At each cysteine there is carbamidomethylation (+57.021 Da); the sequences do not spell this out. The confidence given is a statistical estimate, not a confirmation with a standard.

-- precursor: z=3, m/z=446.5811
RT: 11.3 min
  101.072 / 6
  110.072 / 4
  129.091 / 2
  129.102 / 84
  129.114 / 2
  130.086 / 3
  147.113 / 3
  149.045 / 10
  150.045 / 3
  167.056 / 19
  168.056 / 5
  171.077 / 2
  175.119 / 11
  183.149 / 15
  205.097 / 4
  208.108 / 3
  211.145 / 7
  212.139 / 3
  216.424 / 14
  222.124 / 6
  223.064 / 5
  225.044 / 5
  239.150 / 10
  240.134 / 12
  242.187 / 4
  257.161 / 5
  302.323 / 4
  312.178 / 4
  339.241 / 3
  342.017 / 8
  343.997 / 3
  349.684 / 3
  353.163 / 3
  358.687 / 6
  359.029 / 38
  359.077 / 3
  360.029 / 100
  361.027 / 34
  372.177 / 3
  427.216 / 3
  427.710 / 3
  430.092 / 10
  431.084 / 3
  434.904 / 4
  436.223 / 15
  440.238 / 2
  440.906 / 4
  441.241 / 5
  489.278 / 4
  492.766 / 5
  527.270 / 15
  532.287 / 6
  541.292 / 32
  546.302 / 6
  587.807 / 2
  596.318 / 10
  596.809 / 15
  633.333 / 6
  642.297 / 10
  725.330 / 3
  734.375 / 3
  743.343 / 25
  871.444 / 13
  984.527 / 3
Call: KQPLKTDSQHR
Probability correct: 99%
Other contenders: none
PTMs: none
Elemental formula: C56H96N20O18
Explained intensity: 35%
Backbone bonds with an ion: 9 of 10
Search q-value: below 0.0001
What each peak is:
y1 175.119
y2 312.178
y3 440.238
y4 527.270
y5 642.297
y6 743.343
y6++ 372.177
y7 871.444
y7++ 436.223
y8 984.527
y8++ 492.766
y9++ 541.292
b2 257.161
y6-H2O 725.330
y7-H2O++ 427.216
y7-NH3++ 427.710
y9-H2O++ 532.287
y10-H2O++ 596.318
y10-NH3++ 596.809
b2-H2O 239.150
b2-NH3 240.134
b8-NH3++ 441.241
precursor-NH3+++ 440.906
internal PLK 339.241
imm Q 101.072
imm H 110.072
imm R 129.114

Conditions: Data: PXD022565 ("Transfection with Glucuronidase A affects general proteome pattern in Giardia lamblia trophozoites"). The sample originates from Giardia duodenalis assemblage B. Experimental condition: strain: WBC6; material: trophozoites; genotype: wild type (untransfected); medium: modified TYI-S-33. Enzyme used for proteolysis: trypsin. How were the spectra acquired? On Q Exactive HF, using HCD.